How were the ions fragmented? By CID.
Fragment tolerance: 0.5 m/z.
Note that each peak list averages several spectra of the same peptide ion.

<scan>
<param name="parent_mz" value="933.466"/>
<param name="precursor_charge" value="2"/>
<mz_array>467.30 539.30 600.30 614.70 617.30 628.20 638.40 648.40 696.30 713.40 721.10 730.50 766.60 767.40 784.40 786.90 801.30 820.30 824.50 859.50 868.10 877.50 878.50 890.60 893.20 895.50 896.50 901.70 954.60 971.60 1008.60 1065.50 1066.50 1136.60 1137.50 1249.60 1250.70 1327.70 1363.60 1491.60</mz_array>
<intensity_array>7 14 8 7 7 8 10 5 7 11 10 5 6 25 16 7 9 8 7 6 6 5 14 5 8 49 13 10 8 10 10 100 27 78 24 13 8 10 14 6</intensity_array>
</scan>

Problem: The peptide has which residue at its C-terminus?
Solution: K (lysine).

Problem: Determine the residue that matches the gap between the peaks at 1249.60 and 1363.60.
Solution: That is a gap of 114.00, so it matches asparagine (N) (residue mass 114.04).

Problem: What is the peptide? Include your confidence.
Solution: LNM[Oxidation]QNLAGIQEVNMFK (very high, 99%)

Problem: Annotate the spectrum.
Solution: 539.30 (y4), 600.30 (b5-NH3), 617.30 (b5), 638.40 (y5), 713.40 (b6-NH3), 730.50 (b6), 767.40 (y6), 784.40 (b7-NH3), 801.30 (b7), 820.30 (y14++), 868.10 (y15-H2O++), 878.50 (y7-NH3), 895.50 (y7), 896.50 (y7 isotope), 954.60 (b9-NH3), 971.60 (b9), 1008.60 (y8), 1065.50 (y9), 1066.50 (y9 isotope), 1136.60 (y10), 1137.50 (y10 isotope), 1249.60 (y11), 1250.70 (y11 isotope), 1327.70 (b12), 1363.60 (y12)

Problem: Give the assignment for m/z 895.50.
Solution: The annotation at m/z 895.50 is y7, which stands for the last 7 residues (QEVNMFK), charge 1+.

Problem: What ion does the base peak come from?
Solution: The annotation at m/z 1065.50 is y9, which stands for the last 9 residues (GIQEVNMFK), charge 1+.